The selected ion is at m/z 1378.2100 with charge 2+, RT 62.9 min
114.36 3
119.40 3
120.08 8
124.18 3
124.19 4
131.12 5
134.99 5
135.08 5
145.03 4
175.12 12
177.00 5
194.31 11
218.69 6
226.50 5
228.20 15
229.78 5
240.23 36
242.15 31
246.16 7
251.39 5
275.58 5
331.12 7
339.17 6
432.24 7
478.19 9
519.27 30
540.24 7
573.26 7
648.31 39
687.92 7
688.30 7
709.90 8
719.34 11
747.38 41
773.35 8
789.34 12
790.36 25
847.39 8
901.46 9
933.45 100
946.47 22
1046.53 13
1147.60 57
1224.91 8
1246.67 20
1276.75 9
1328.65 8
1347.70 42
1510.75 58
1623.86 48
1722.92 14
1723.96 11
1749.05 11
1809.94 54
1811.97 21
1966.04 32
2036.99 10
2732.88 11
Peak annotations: 120.08 = imm(F); 175.12 = y1; 242.15 = b2; 246.16 = y2; 331.12 = int SDQ; 432.24 = y3; 478.19 = int QFSD; 519.27 = y4; 573.26 = b5-H2O; 648.31 = y5; 719.34 = b6; 747.38 = y6; 773.35 = b7-NH3; 790.36 = b7; 847.39 = b8; 933.45 = y7; 946.47 = b9; 1046.53 = y8; 1147.60 = y9; 1246.67 = y10; 1347.70 = y11; 1510.75 = y12; 1623.86 = y13; 1722.92 = y14; 1809.94 = y15; 1966.04 = y17
Candidates:
1. LQFSDQAGVSVLYTVTLWVESWAR	0.99
Mods: none; Theoretical neutral mass: 2754.4017 Da; Precursor mass error: +1.4 ppm; Bond coverage: 19 of 23; Protein's organism: Homo sapiens; Observed mass: 2754.405 Da; Residues the ladder does not order: L1-Q2, F3-Q6

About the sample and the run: Sample origin: Homo sapiens. Proteolysis: trypsin. Method used for fragmentation: HCD.